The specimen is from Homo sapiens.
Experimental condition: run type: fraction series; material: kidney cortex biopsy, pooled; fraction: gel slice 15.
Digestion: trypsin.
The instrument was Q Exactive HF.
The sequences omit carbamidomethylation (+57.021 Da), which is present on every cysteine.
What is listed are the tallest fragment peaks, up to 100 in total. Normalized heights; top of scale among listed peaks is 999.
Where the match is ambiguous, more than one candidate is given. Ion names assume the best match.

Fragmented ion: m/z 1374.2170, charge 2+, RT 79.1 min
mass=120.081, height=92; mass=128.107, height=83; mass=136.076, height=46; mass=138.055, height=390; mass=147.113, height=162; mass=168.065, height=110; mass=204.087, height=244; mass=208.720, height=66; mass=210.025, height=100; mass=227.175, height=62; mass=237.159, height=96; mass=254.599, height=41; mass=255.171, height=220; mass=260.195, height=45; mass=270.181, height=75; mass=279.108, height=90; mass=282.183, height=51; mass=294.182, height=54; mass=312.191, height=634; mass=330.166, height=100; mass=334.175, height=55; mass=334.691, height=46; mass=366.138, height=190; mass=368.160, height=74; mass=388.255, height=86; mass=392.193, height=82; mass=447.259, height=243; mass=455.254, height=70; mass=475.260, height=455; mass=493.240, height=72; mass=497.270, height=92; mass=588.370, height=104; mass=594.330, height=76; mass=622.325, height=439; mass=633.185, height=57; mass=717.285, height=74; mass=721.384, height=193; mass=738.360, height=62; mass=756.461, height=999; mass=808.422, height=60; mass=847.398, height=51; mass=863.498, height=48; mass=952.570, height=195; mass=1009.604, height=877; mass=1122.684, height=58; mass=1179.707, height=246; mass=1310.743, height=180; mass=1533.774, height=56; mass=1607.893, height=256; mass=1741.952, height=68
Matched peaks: 147.113 is y1 +K, 260.195 is y2 +L, 388.255 is y4 +GA, 588.370 is y6 +IS, 756.461 is y8 +PA, 952.570 is y10 +PV, 1009.604 is y11 +G, 1122.684 is y12 +I, 1179.707 is y13 +G, 1310.743 is y14 +M, 255.171 is b2 +(+42.01)-IV, 312.191 is b3 +G, 475.260 is b4 +Y, 622.325 is b5 +F, 721.384 is b6 +V, 808.422 is b7 +S, 237.159 is b2-18, 294.182 is b3-18, 128.107 is a1, 227.175 is a2, 447.259 is a4, 594.330 is a5, 282.183 is int PAI, 334.175 is int FVS, 368.160 is int GYF, 497.270 is int PAISGA, 120.081 is immonium F, 136.076 is immonium Y
Proposed peptide: (+42.01)-IVGYFVSGCDPSIMGIGPVPAISGALK
Probability correct: 90%
Molecular formula: C125H199N29O36S2 | Calculated mass: 2746.4074 Da | Error: +4.4 ppm | Intensity explained: 72% | Backbone bonds with an ion: 16 of 26 | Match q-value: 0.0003 | Protein match: 3-ketoacyl-CoA thiolase, mitochondrial (ACAA2, P42765) | Protein positions: 279-305 | Taxon: Homo sapiens | Precursor neutral mass: 2746.419 Da